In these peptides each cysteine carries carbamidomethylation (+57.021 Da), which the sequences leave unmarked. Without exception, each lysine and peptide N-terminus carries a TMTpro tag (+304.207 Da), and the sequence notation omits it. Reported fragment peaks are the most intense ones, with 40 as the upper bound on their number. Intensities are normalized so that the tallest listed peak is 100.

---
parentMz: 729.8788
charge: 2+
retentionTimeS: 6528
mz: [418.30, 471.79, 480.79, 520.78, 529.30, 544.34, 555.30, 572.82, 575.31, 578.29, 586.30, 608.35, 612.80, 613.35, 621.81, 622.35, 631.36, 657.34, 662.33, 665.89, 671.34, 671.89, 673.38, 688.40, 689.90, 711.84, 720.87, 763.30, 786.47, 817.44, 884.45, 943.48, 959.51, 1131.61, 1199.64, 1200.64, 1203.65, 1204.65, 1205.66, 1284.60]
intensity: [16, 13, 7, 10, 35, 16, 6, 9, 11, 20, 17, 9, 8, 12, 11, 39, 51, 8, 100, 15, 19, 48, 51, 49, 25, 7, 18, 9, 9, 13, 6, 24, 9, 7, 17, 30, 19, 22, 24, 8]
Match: LGS[Phospho]EIRDSVV (99%)
Calculated mass: 1457.7452 Da
Mass error: -1.5 ppm
Backbone bonds with an ion: 8 of 9
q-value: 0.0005
From protein: Semaphorin-4B (Sema4b, Q62179)
Protein positions: 814-823
Neutral mass: 1457.743 Da
Order taken from the database: G2-S3
Marked peaks:
ion	m/z
y5	575.31
y6	688.40
y7	817.44
b1	418.30
b5	884.45
b6++	520.78
b7++	578.29
b8++	621.81
b9++	671.34
y9-H3PO4	943.48
b3-H3PO4	544.34
b4-H3PO4	673.38
b5-H3PO4	786.47
b6-H3PO4++	471.79
b7-H3PO4++	529.30
b8-H3PO4++	572.82
b8-H2O++	612.80
b9-H3PO4++	622.35
b9-H2O++	662.33
precursor-H2O++	720.87

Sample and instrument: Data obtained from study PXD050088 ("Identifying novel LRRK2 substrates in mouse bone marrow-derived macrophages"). The sample was obtained from Mus musculus. Recorded for this sample: material: bone marrow-derived macrophages. Proteolysis was carried out with trypsin. Instrument: Orbitrap Eclipse; fragmentation: CID.